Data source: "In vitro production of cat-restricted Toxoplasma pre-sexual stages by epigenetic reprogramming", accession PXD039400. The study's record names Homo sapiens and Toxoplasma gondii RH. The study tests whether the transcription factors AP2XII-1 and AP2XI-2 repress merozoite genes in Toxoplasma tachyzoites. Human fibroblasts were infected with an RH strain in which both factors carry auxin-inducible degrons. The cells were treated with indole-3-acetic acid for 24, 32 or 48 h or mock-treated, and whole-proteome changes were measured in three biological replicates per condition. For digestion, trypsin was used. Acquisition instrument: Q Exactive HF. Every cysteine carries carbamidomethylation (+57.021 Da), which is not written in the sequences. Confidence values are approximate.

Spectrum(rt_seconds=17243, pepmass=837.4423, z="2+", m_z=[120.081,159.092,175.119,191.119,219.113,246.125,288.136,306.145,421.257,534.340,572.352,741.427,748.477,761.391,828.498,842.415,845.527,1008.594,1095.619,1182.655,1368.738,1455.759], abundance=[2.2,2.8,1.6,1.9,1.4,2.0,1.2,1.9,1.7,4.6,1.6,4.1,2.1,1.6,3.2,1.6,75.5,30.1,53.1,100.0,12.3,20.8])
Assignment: AFSWSSYPTILFVR [99%]
Mods: none
Elemental formula: C82H116N18O20
Calculated mass: 1672.8613 Da
Precursor mass error: +5.2 ppm
Share of listed intensity explained: 97%
Bond coverage: 10 of 13
Precursor neutral mass: 1672.870 Da
Order not shown by the fragments: A1-F2, T9-I10, F12-V13
Assigned peaks:
y10 1182.655
y7 845.527
y9 1095.619
y8 1008.594
y12 1455.759
y11 1368.738
y4 534.340
y7-NH3 828.498
Imm-W 159.092
Imm-F 120.081
y6 748.477
b3 306.145
a2 191.119
y3 421.257
y1 175.119
b2 219.113
b3-H2O 288.136